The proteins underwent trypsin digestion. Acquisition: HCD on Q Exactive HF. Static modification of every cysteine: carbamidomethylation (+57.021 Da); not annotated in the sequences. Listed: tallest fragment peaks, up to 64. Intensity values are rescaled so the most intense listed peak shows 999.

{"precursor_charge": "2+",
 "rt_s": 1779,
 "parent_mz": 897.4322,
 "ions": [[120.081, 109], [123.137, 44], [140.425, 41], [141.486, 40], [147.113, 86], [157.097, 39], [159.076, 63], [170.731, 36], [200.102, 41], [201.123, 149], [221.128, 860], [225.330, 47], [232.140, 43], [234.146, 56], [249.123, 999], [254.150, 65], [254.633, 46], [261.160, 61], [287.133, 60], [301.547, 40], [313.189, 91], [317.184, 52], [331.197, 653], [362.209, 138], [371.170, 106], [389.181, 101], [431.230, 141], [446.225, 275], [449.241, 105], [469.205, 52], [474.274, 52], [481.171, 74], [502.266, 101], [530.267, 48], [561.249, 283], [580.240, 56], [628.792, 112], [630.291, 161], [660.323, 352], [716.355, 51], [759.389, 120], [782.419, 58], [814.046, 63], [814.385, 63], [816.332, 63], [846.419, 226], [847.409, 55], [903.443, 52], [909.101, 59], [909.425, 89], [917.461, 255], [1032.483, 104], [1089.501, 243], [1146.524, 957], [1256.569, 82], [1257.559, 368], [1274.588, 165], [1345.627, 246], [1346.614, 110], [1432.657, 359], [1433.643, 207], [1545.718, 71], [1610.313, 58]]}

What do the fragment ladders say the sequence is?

The precursor has m/z 897.4322 and charge 2+, which gives a neutral mass of 1792.850 Da.

y-ion ladder, read starting at the C-terminus, from H2O plus a proton (19.018):
y1 147.113: +128.095 = K
y2 234.146: +87.033 = S
y3 331.197: +97.051 = P
y4 446.225: +115.028 = D
y5 561.249: +115.024 = D
y6 660.323: +99.074 = V
y7 759.389: +99.066 = V
y8 846.419: +87.030 = S
y9 917.461: +71.042 = A
y10 1032.483: +115.022 = D
y11 1089.501: +57.018 = G
y12 1146.524: +57.023 = G
y13 1274.588: +128.064 = Q
y14 1345.627: +71.039 = A
y15 1432.657: +87.030 = S
Last y -> MH+ (whole peptide): 361.20 = residues not identified by this step

b ladder, read from the N-terminal end, beginning with a proton (1.007):
b2 249.123: +248.116 = a gap (could be F + T, in either order)
b3 362.209: +113.086 = L/I
b4 449.241: +87.032 = S

Together the steps give (248.116 Da)LSAQGGDASVVDDPSK, with each open stretch written as its mass. L is written for L/I.

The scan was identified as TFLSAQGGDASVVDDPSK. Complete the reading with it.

- TF: calculated 248.116, observed 248.116
Calculated mass 1792.848 Da; observed 1792.850 Da.

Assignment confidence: 0.99
Peak assignments:
m/z 147.113: y(1) +K
m/z 234.146: y(2) +S
m/z 331.197: y(3) +P
m/z 446.225: y(4) +D
m/z 561.249: y(5) +D
m/z 660.323: y(6) +V
m/z 759.389: y(7) +V
m/z 846.419: y(8) +S
m/z 917.461: y(9) +A
m/z 1032.483: y(10) +D
m/z 1089.501: y(11) +G
m/z 1146.524: y(12) +G
m/z 1274.588: y(13) +Q
m/z 1345.627: y(14) +A
m/z 1432.657: y(15) +S
m/z 1545.718: y(16) +L
m/z 249.123: b(2) +TF
m/z 362.209: b(3) +L
m/z 449.241: b(4) +S
m/z 313.189: y(3)-H2O
m/z 1256.569: y(13)-H2O
m/z 1257.559: y(13)-NH3
m/z 628.792: y(13)-H2O^2+
m/z 431.230: b(4)-H2O
m/z 502.266: b(5)-H2O
m/z 221.128: a(2)
m/z 159.076: int SA
m/z 200.102: int AQ
m/z 201.123: int LS
m/z 261.160: int FL
m/z 287.133: int SAQ
m/z 120.081: imm(F)